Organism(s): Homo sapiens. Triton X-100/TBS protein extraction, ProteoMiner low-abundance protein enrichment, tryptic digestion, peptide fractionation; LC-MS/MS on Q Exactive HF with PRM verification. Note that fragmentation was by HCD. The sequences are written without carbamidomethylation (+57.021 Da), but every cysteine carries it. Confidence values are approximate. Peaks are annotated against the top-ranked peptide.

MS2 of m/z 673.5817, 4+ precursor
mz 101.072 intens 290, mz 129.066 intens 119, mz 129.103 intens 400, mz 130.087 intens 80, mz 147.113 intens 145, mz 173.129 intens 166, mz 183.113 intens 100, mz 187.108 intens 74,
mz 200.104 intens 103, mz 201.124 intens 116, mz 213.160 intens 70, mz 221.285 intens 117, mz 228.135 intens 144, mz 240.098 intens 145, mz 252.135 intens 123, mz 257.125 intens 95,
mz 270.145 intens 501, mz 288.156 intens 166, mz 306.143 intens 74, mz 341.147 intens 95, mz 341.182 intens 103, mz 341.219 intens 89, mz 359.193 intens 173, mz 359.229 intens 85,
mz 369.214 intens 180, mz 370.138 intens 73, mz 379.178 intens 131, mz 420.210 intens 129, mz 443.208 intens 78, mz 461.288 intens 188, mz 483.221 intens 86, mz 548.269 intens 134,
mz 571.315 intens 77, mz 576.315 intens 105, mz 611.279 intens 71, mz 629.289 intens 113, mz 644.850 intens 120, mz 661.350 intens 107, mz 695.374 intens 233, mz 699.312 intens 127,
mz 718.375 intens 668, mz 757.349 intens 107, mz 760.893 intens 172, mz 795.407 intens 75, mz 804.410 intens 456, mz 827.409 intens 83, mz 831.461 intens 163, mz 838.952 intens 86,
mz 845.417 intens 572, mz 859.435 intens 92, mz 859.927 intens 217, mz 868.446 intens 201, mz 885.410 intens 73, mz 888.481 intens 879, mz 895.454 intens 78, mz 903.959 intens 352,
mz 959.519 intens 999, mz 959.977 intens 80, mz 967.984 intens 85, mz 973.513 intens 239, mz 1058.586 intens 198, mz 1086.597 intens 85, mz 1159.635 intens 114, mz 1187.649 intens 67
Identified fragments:
immonium Q	101.072
y1-H2O	129.103
y1-NH3	130.087
y1	147.113
b2	228.135
y3	461.288
b5-H2O	483.221
y4	576.315
b6-H2O	611.279
b6	629.289
y11++	644.850
y12++	695.374
internal-PGDDWK	699.312
b7	757.349
y13++	760.893
y14-H2O++	795.407
y14++	804.410
y7-H2O	827.409
y7	845.417
y15-H2O++	859.435
y15-NH3++	859.927
y15++	868.446
b8	885.410
y16++	903.959
y17++	967.984
y8	973.513
y9	1086.597
y10	1187.649
Likeliest peptide: INN(deam)GTQQQAQSMTTTIKPGDDWKK
Match probability: 0.95
Modified residues: deamidation on N3 | Formula: C113H183N33O41S | Precursor error: +0.3 ppm | Matched intensity: 43% | From protein: Probable ATP-dependent RNA helicase DDX6 (DDX6, P26196) | Position in protein: 51-74 | Taxon: Homo sapiens | Observed mass: 2690.298 Da | Order taken from the database: I1-N2, N3-Q6, P18-D20, W22-K23
Probably mixed in: VSTVAGIGIQGTDK (2+), giving b2 187.108, b3 288.156, y4 420.210, y5 548.269, y6 661.350, y7 718.375, y8 831.461, y9 888.481, y10 959.519, y11 1058.586, y12 1159.635